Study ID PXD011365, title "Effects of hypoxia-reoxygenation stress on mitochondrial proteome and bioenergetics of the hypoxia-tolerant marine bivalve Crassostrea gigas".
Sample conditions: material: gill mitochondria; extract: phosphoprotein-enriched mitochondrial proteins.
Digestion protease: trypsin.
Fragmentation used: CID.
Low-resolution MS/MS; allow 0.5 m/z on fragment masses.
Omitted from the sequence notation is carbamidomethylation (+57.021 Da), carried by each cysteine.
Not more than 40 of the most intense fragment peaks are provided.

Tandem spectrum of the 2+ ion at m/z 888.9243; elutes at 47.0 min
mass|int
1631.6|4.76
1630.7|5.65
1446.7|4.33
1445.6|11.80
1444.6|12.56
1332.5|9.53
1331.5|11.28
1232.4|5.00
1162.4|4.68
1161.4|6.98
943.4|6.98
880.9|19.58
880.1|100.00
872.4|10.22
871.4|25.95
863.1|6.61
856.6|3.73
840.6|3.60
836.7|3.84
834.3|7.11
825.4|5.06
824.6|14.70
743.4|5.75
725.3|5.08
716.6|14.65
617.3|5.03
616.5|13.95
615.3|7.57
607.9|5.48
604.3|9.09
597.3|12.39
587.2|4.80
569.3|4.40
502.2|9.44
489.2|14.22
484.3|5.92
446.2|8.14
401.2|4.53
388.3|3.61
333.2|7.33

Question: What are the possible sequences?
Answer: ESEMSNRPTEAVIGEK
Probability: 0.99

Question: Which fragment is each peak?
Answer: 333.2 -> y3 | 446.2 -> y4 | 616.5 -> y6 | 617.3 -> y6 isotope | 716.6 -> y13++ | 824.6 -> y15++ | 834.3 -> b7 | 880.1 -> parent-H2O++ | 943.4 -> y9 | 1161.4 -> b10 | 1162.4 -> b10 isotope | 1232.4 -> b11 | 1331.5 -> b12 | 1332.5 -> b12 isotope | 1444.6 -> b13 | 1445.6 -> b13 isotope | 1630.7 -> b15 | 1631.6 -> b15 isotope

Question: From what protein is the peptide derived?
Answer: Muscle LIM protein Mlp84B (CGI_10003462, K1R781), residues 105 to 120; the same sequence is also encoded elsewhere (other genes: 1).

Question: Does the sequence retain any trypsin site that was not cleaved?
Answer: The peptide contains none.

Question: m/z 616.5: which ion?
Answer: At m/z 616.5: y6, corresponding to the last 6 residues (AVIGEK), charge 1+.